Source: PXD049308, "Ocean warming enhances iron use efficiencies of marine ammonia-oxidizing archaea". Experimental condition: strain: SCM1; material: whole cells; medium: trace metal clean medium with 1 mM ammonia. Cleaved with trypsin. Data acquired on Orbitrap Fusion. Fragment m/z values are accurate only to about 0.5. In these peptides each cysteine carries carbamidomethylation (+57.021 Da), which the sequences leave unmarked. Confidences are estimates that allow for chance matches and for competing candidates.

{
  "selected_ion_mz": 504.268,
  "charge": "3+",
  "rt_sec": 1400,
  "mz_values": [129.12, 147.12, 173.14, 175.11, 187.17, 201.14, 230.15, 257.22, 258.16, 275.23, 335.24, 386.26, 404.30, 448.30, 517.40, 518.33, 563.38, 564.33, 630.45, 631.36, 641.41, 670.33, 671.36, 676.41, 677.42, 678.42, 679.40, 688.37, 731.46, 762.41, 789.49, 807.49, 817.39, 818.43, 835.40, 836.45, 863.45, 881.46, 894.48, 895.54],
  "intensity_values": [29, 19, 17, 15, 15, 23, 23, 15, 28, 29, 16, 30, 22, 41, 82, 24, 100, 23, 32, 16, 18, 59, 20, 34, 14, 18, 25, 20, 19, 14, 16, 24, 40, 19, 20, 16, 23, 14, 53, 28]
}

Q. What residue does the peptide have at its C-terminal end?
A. K, lysine.

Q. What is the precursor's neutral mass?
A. The calculation (m/z − 1.00728) × 3 returns 1509.782 Da.

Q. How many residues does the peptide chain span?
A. It contains 15 residues.

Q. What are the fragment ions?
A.
147.12	y1
230.15	b3
257.22	y2-H2O
258.16	y2-NH3
275.23	y2
386.26	y3-H2O
404.30	y3
517.40	y4
518.33	y4 13C
630.45	y5
631.36	y5 13C
641.41	y12 2+
679.40	b8
731.46	y6
762.41	b9-H2O
863.45	b10-H2O
881.46	b10

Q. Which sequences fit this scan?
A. GGDLGHAATTILEQK
Certainty: confident, 99%
Close rivals: none close

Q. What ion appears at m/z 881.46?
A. The ion at m/z 881.46 is b10, corresponding to the first 10 residues (GGDLGHAATT), charge 1+.